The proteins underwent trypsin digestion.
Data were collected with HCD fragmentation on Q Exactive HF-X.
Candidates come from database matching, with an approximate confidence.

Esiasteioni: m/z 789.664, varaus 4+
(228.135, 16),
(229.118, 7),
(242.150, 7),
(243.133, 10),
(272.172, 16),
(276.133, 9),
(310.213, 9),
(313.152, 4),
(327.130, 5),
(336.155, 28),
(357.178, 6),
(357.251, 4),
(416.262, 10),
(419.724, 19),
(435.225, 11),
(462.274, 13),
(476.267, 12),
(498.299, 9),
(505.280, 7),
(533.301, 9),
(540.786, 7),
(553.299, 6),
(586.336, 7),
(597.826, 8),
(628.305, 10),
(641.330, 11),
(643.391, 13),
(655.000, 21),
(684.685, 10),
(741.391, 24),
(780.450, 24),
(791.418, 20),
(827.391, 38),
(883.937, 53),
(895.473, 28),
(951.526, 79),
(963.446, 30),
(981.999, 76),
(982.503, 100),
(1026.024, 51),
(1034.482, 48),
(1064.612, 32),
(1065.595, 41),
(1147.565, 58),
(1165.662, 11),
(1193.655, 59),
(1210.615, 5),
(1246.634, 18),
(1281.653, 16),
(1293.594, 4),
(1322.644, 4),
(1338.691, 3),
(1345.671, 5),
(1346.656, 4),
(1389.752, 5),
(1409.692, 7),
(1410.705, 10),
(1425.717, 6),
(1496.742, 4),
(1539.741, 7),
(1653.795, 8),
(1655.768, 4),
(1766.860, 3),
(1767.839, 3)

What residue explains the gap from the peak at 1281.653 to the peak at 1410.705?
Subtraction gives 129.052, which matches the residue mass of glutamate (E) (129.043).

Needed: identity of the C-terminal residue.
Arginine, i.e. R.

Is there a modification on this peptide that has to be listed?
None.

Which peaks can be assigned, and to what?
228.135 (int. IN), 229.118 (b2), 242.150 (int. IQ), 243.133 (int. IE), 310.213 (int. PVI), 357.178 (b3), 416.262 (y3), 419.724 (b7 2+), 476.267 (b8 2+), 533.301 (y9 2+), 553.299 (int. PVINE), 628.305 (b5), 641.330 (y11 2+), 643.391 (y5), 655.000 (y17 3+), 741.391 (b6), 780.450 (y6), 827.391 (y14 2+), 883.937 (y15 2+), 895.473 (y7), 951.526 (b8), 981.999 (y17 2+), 982.503 (y17 2+ isotope), 1064.612 (b9), 1065.595 (y9), 1165.662 (a10), 1193.655 (b10), 1281.653 (y11), 1410.705 (y12), 1425.717 (b25-H2O 2+), 1539.741 (y13), 1653.795 (y14), 1766.860 (y15)

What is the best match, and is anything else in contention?
- LDQDRLPIIEPVINEESEGIDHNIQIR, confident